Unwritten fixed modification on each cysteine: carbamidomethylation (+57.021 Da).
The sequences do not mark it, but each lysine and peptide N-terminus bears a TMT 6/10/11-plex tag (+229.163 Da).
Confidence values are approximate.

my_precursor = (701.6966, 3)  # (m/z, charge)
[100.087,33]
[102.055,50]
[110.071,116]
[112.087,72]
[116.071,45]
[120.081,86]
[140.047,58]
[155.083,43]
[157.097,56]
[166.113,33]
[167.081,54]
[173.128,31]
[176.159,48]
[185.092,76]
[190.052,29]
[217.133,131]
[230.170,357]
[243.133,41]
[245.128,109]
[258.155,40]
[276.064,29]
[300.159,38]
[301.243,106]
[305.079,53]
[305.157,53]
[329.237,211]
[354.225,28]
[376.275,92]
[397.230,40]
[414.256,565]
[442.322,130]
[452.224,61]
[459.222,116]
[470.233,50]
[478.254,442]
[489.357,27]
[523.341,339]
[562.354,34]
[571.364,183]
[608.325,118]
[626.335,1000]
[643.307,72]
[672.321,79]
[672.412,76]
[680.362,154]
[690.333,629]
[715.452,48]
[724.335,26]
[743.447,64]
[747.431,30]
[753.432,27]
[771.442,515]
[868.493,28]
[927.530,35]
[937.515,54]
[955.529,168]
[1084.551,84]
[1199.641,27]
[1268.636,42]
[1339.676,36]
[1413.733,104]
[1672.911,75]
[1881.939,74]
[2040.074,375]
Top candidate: VIEEAPSPFVDPDM[Oxidation]RR
Confidence: very high
Modified residues: oxidation on M14
Bonds covered: 10 of 15
Source protein: Propionyl-CoA carboxylase alpha chain, mitochondrial (NEMVEDRAFT_v1g171935, A7SLP5)
Protein's organism: Nematostella vectensis
Residues whose order the peaks leave open: E4-A5, P8-F9, V10-D11, P12-D13
Peak labels: imm E = 102.06, imm R-NH3 = 112.09, imm F = 120.08, y2^2 = 166.11, cleaved tag = 230.17, a1 = 301.24, b1 = 329.24, y3-CH4SO = 414.26, b2 = 442.32, int(PFVD) = 459.22, y3 = 478.25, b3 = 571.36, y5-CH4SO = 626.34, int(PSPFVD) = 643.31, y5-H2O = 672.32, precursor-CH4SO^3 = 680.36, y5 = 690.33, a5 = 743.45, b5-H2O = 753.43, b5 = 771.44, b6 = 868.49, a7 = 927.53, b7-H2O = 937.52, b7 = 955.53, y9-CH4SO = 1084.55, b9 = 1199.64, y11-CH4SO = 1268.64, y12-CH4SO = 1339.68, b11 = 1413.73

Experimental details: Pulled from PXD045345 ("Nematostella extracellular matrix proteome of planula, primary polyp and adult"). Origin (species): Nematostella vectensis. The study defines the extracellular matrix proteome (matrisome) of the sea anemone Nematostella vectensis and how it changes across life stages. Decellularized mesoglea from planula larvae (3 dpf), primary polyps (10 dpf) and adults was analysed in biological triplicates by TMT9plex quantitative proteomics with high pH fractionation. The sample: material: decellularized mesoglea (extracellular matrix). Enzyme used for proteolysis: trypsin. Instrument used: Q Exactive.